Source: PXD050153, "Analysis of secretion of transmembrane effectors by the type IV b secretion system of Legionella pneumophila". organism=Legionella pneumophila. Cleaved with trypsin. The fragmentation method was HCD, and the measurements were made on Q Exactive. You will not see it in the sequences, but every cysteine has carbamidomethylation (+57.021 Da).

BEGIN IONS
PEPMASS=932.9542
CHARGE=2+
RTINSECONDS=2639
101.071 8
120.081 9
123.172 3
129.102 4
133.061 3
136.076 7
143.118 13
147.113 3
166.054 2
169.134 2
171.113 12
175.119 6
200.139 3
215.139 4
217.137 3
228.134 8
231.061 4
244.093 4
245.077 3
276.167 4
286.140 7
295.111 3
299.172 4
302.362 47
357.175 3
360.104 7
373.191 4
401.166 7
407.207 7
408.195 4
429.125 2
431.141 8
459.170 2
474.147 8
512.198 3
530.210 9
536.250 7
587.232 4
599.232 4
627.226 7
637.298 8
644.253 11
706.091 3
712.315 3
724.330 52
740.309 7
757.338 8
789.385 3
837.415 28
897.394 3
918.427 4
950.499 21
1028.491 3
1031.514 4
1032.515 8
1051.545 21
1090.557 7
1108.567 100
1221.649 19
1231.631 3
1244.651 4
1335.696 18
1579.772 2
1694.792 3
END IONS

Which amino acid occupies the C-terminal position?
Arginine, i.e. R.

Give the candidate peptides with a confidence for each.
AVDDENLGTLISTEMTR
Confidence: 0.99
Alternatives: nothing close

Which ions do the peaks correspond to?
[(143.118, "a2"), (171.113, "b2"), (175.119, "y1"), (200.139, "int NL-28"), (215.139, "int TL"), (228.134, "int NL"), (231.061, "int DD"), (244.093, "int EN"), (245.077, "int DE"), (276.167, "y2"), (286.140, "b3"), (357.175, "int ENL"), (360.104, "int DDE"), (401.166, "b4"), (407.207, "y3"), (459.170, "int VDDE"), (474.147, "int DDEN"), (512.198, "b5-18"), (530.210, "b5"), (536.250, "y4"), (627.226, "b6-17"), (637.298, "y5"), (644.253, "b6"), (724.330, "y6"), (740.309, "b7-17"), (757.338, "b7"), (837.415, "y7"), (897.394, "b9-18"), (950.499, "y8"), (1028.491, "b10"), (1051.545, "y9"), (1090.557, "y10-18"), (1108.567, "y10"), (1221.649, "y11"), (1335.696, "y12"), (1579.772, "y14"), (1694.792, "y15")]

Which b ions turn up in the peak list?
b2, b3, b4, b5, b6, b7 and b10.